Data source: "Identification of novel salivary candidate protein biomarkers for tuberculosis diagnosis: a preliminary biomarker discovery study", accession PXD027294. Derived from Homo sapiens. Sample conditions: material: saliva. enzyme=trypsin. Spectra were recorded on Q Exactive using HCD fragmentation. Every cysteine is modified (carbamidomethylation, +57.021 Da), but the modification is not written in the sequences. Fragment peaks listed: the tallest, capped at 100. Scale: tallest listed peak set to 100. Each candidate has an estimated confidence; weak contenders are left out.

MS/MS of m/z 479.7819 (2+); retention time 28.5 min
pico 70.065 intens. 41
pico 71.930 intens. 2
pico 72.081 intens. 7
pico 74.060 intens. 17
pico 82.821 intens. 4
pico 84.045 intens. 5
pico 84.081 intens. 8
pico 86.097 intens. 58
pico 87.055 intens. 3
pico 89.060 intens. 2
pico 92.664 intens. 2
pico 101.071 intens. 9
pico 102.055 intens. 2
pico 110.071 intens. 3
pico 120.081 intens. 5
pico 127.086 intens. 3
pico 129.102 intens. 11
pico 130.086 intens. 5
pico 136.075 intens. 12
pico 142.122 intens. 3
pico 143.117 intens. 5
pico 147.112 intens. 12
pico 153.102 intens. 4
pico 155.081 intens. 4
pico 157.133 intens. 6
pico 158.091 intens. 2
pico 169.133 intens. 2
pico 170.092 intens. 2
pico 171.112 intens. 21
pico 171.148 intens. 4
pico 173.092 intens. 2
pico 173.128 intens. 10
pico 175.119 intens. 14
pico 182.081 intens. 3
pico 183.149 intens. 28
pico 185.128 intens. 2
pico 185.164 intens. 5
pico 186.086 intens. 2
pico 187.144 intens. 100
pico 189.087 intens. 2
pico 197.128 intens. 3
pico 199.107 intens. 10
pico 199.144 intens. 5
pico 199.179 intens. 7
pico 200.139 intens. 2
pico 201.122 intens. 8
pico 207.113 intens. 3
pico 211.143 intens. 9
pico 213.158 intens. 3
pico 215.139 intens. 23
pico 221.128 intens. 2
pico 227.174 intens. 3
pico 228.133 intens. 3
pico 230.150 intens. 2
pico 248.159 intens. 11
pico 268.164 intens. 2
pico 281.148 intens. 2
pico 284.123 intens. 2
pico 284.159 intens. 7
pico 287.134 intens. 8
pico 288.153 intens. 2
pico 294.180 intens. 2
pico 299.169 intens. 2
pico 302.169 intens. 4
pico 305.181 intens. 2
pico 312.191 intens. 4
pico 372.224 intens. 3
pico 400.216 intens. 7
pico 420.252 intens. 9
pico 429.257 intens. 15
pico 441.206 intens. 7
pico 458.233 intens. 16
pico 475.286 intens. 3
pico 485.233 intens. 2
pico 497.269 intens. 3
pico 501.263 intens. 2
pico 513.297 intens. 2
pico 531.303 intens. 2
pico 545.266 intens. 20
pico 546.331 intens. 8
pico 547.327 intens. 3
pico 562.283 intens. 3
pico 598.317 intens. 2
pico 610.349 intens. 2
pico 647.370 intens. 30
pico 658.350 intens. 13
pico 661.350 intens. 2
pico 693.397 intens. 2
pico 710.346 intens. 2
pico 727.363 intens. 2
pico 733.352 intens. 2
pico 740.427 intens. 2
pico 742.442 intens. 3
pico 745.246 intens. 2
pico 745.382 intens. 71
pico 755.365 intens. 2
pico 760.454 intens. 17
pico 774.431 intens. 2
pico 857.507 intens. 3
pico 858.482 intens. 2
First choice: TPLTANITK (0.99)
Elemental formula: C42H75N11O14 | Calculated mass: 957.5495 Da | Share of listed intensity explained: 37% | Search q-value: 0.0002 | Residues the ladder does not order: T4-A5
Annotated peaks: {"y(1)": 147.112, "y(2)": 248.159, "y(4)": 475.286, "y(6)": 647.370, "y(7)": 760.454, "y(8)": 857.507, "y(8)²⁺": 429.257, "b(2)": 199.107, "b(3)": 312.191, "b(6)": 598.317, "y(1)-H2O": 129.102, "y(1)-NH3": 130.086, "y(2)-H2O": 230.150, "y(7)-H2O": 742.442, "y(8)-H2O²⁺": 420.252, "b(3)-H2O": 294.180, "b(7)-H2O": 693.397, "a(1)": 74.060, "a(2)": 171.112, "internal-TAN": 287.134, "internal-ANI": 299.169, "internal-LTAN": 400.216, "internal-PLTAN": 497.269, "immonium P": 70.065, "immonium K-NH3": 84.081, "immonium L/I": 86.097, "immonium N": 87.055}